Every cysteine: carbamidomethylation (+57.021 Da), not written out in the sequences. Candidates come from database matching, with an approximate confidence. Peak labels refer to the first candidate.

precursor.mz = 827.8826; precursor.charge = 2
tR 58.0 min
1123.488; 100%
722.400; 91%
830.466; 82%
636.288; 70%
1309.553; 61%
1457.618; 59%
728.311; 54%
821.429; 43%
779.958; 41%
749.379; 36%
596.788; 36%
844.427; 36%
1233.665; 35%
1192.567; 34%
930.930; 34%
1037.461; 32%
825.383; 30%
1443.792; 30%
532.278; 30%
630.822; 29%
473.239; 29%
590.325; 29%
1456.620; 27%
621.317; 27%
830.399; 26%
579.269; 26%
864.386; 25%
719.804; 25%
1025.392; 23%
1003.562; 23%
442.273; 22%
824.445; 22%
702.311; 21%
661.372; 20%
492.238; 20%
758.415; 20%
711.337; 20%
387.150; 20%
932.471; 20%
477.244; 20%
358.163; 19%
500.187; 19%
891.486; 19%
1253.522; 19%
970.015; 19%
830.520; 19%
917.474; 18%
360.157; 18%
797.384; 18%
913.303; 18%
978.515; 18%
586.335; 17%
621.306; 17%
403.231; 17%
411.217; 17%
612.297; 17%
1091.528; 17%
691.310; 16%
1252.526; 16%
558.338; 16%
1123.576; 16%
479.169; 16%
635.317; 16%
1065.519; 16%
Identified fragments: 492.238 is y3, 579.269 is y4, 636.288 is y5, 749.379 is y6, 864.386 is y7, 1123.488 is y10, 1252.526 is y11, 1309.553 is y12, 1456.620 is y13, 403.231 is b4, 532.278 is b5, 719.804 is y13-H2O^2, 1253.522 is y11 M+1
Candidates:
- VVFGESGDDLGSWMR (prob. 0.99)
Elemental formula: C72H107N19O24S
Calculated mass: 1653.7457 Da
Precursor mass error: +3.0 ppm
Backbone bonds with an ion: 9 of 14
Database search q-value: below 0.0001
Measured neutral mass: 1653.751 Da

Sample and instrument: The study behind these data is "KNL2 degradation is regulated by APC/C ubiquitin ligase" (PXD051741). Sample species: Arabidopsis thaliana. Conditions of this sample: extract: IgG bead affinity purification, in-gel tryptic digest. The digest was prepared with trypsin. Acquisition instrument: maXis.